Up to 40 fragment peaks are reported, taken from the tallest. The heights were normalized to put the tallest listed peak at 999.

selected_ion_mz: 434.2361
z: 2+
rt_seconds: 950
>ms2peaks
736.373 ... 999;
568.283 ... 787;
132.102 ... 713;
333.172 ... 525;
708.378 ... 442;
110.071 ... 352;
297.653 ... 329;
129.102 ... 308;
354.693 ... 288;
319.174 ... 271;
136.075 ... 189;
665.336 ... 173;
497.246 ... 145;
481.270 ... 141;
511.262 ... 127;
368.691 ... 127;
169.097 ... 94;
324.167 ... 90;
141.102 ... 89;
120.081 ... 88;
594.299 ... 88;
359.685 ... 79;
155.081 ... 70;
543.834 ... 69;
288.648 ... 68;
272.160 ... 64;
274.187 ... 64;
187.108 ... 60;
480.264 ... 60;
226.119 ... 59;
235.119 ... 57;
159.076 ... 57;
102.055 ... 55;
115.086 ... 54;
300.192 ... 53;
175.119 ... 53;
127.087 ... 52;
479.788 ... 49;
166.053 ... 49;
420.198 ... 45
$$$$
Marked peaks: 102.055 = imm E, 127.087 = internal-GP-CO, 132.102 = y1, 141.102 = a2, 155.081 = internal-GP, 169.097 = b2, 226.119 = internal-GPA, 300.192 = y3, 324.167 = b7-H2O++, 333.172 = b7++, 359.685 = b8-H2O++, 368.691 = b8++, 497.246 = internal-PRGEG, 511.262 = b5, 568.283 = b6, 594.299 = internal-PRGEGP, 665.336 = b7, 708.378 = a8, 736.373 = b8
Call: APRGEGPAI
Conf.: fairly high
Monoisotopic mass: 866.4610 Da; Error: -3.9 ppm; Backbone bonds with an ion: 5 of 8; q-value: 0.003; Protein match: Liprin-alpha-3 (PPFIA3, O75145); Protein positions: 702-710; Stretches of unproven order: A1-P2, R3-E5

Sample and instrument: Species: Homo sapiens. Conditions of this sample: strain: LP-1; material: cell line MHC class I immunopeptides; extract: sequential acetonitrile elution (mix). The peptides went into the measurement without being digested by a protease. The mass spectrometer used was Q Exactive, with HCD as the fragmentation method.